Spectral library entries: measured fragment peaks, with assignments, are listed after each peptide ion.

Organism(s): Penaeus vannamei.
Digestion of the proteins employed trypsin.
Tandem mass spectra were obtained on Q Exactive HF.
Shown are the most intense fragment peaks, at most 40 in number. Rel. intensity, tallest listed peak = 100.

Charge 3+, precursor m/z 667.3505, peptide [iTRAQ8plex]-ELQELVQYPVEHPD
101.071 | 21% [imm Q]
102.055 | 33% [imm E]
110.071 | 50% [imm H]
136.076 | 70% [imm Y]
141.093 | 24%
143.102 | 22%
145.100 | 35%
147.111 | 21%
158.081 | 21%
159.092 | 28%
160.088 | 26%
163.098 | 21%
163.110 | 23%
175.120 | 24%
188.071 | 21%
201.182 | 59%
203.183 | 32%
219.193 | 64%
221.194 | 32%
229.118 | 34%
253.080 | 53%
267.108 | 20%
305.209 | 43%
323.218 | 42%
359.028 | 47%
368.155 | 21% [y3]
402.722 | 23%
418.293 | 23%
420.238 | 24%
428.711 | 25%
434.253 | 65% [b1]
451.315 | 69%
463.229 | 29% [int. PVEH]
547.337 | 47% [b2]
564.404 | 21%
660.423 | 20%
675.400 | 29% [b3]
693.317 | 43% [y6]
804.439 | 100% [b4]
917.522 | 46% [b5]
Conf.: confident

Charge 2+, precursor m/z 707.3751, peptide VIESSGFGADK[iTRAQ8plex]
110.072 | 23%
139.087 | 15%
141.093 | 23%
143.101 | 22%
145.100 | 24%
145.110 | 17%
147.110 | 19%
149.117 | 12%
157.097 | 15%
159.104 | 13%
160.088 | 17%
163.111 | 18%
175.120 | 11%
185.165 | 74% [a2]
188.111 | 28%
201.182 | 58%
203.184 | 16%
213.160 | 45% [b2]
219.193 | 76%
221.194 | 16%
233.132 | 11%
253.079 | 15%
305.209 | 35%
323.217 | 11%
332.200 | 13%
361.262 | 14%
362.268 | 16%
418.291 | 37%
451.316 | 100% [y1]
462.234 | 12%
550.381 | 55%
566.345 | 21% [y2]
603.423 | 13%
604.422 | 24%
606.417 | 21%
608.423 | 12%
663.468 | 90%
689.462 | 11%
694.404 | 39% [y4]
898.494 | 16% [y6]
Conf.: confident

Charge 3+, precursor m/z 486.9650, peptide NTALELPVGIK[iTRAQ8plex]
110.071 | 32%
133.043 | 19%
136.075 | 35%
141.093 | 17%
143.101 | 13%
143.119 | 15%
145.098 | 17%
147.110 | 22%
149.116 | 12%
158.081 | 15%
160.087 | 23%
163.097 | 25%
165.054 | 20%
166.086 | 15%
169.133 | 33%
175.119 | 14%
182.081 | 51%
185.128 | 12%
197.128 | 17%
201.182 | 34%
203.183 | 13%
216.097 | 24% [b2]
219.192 | 31%
253.079 | 22%
253.117 | 23%
287.134 | 12% [b3]
288.201 | 21%
305.207 | 27%
310.685 | 12%
376.242 | 38%
418.290 | 45%
433.266 | 16%
451.315 | 92% [y1]
469.292 | 26%
517.359 | 20%
523.311 | 100%
529.258 | 17% [b5]
621.422 | 41% [y3]
624.335 | 12% [b6-H2O]
719.429 | 20%
Conf.: confident

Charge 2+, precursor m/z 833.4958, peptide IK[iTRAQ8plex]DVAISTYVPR
112.087 | 9% [imm R-NH3]
136.076 | 13% [imm Y]
141.093 | 10%
143.101 | 19%
145.100 | 15%
145.110 | 11%
163.111 | 9%
175.119 | 20% [y1]
201.182 | 100%
203.184 | 14%
205.189 | 23%
219.192 | 61%
221.194 | 10%
223.201 | 10%
253.079 | 24%
255.144 | 37% [y2-NH3]
272.171 | 41% [y2]
305.211 | 13% [tag ion]
328.204 | 22%
371.239 | 9% [y3]
418.241 | 16% [y7^2+]
443.230 | 21%
461.301 | 35%
635.353 | 12% [y5]
661.415 | 28% [b3]
722.382 | 29% [y6]
776.960 | 14% [y11^2+]
791.513 | 14%
831.530 | 15% [b5]
835.456 | 20% [y7]
906.504 | 37% [y8]
1005.573 | 52% [y9]
1120.602 | 42% [y10]
1361.775 | 87%
1447.797 | 39%
1503.895 | 10%
1505.905 | 11%
1521.900 | 13%
1523.865 | 20%
1524.901 | 13%
Conf.: confident

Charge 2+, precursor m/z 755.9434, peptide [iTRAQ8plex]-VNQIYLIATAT
110.072 | 15%
130.050 | 10%
136.076 | 100% [imm Y]
141.093 | 10%
145.099 | 24%
155.082 | 13%
159.091 | 19%
173.092 | 53% [y2-H2O]
175.120 | 10%
191.102 | 12% [y2]
201.183 | 22%
203.183 | 11%
219.193 | 25%
226.119 | 13%
227.175 | 9% [int. LI]
253.079 | 33%
268.164 | 19%
274.140 | 21% [y3-H2O]
283.142 | 10%
305.208 | 19%
323.693 | 27%
345.177 | 13% [y4-H2O]
348.158 | 10%
366.238 | 12%
380.236 | 65%
404.279 | 26% [b1]
420.234 | 11%
445.211 | 24%
451.316 | 26%
461.767 | 64%
518.314 | 23%
533.321 | 10%
632.390 | 17%
646.381 | 61% [b3]
693.250 | 11%
703.424 | 17%
759.465 | 91% [b4]
922.529 | 99% [b5]
1035.613 | 95% [b6]
1148.698 | 11% [b7]
Conf.: confident